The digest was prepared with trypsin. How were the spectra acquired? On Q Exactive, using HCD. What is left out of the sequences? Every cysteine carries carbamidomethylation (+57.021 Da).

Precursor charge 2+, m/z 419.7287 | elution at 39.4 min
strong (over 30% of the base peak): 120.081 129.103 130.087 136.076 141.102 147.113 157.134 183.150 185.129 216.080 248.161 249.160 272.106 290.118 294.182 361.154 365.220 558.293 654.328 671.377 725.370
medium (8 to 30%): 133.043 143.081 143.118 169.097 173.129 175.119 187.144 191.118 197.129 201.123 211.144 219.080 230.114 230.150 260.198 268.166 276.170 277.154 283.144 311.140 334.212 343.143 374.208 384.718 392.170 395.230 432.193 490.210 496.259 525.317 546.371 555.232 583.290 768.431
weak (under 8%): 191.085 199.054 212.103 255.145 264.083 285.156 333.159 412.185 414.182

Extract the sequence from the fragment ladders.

The precursor sits at m/z 419.7287 with charge 2+, so the neutral mass is 837.443 Da.

The y-ion series, read from the C-terminus, with a start of 19.018 (water plus a proton):
y1 147.113: +128.095 = K
y2 294.182: +147.069 = F
y3 365.220: +71.038 = A
y4 496.259: +131.039 = M
y5 583.290: +87.031 = S
y6 654.328: +71.038 = A
y7 725.370: +71.042 = A
Mass difference, last y ion to MH+: 113.08 = L/I

Record: peptide IAASMAFK, matched; mass 837.442 Da, calculated. The masses do not tell L from I, so that choice is not read from the ladders.

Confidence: 0.99
What each peak is: imm F = 120.081, y1-H2O = 129.103, y1-NH3 = 130.087, y1 = 147.113, a2 = 157.134, b2 = 185.129, int AAS-H2O = 212.103, int AAS = 230.114, int ASM-H2O = 272.106, y2-H2O = 276.170, y2-NH3 = 277.154, y5-H2O^2+ = 283.144, int ASM = 290.118, y2 = 294.182, int AASM = 361.154, y3 = 365.220, y4 = 496.259, y5 = 583.290, y6 = 654.328, y7 = 725.370